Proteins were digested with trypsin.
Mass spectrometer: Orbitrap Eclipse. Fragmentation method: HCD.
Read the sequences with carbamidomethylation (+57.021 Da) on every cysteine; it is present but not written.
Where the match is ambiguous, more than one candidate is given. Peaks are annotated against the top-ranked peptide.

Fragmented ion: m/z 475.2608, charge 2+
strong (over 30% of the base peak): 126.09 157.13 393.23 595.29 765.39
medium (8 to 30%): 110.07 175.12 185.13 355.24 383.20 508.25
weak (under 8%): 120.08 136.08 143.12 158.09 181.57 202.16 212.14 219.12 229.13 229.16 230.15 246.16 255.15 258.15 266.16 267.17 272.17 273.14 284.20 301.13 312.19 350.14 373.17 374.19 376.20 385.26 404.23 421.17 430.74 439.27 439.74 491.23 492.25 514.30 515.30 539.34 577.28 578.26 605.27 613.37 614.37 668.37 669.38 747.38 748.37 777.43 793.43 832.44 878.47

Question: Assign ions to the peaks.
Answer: y1 +R = 175.12; y2 +A = 246.16; y3 +F = 393.23; y4 +D = 508.25; y5 +S = 595.29; y6 +K(ac) = 765.39; y6(2+) = 383.20; y7 +L = 878.47; y7(2+) = 439.74; b2 +AL = 185.13; b3 +K(ac) = 355.24; y1-17 = 158.09; y2-17 = 229.13; y3-17 = 376.20; y4-17 = 491.23; y5-18 = 577.28; y5-17 = 578.26; y6-18 = 747.38; y6-17 = 748.37; y6-18(2+) = 374.19; y7-18(2+) = 430.74; a2 = 157.13; internal K(ac)S-28 = 230.15; internal K(ac)S = 258.15; internal LK(ac) = 284.20; internal SDF = 350.14; internal K(ac)SD = 373.17; internal SDFA = 421.17; F immonium = 120.08; K(ac)-17 immonium = 126.09; K(ac) immonium = 143.12

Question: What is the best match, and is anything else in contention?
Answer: ALK(ac)SDFAR (99%)

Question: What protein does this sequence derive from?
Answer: Transmembrane 9 superfamily member 1 (EMP70, P32802), residues 329 to 336.

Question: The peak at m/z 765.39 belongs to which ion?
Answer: Peak m/z 765.39 -> y6: the last 6 residues (KSDFAR), charge 1+.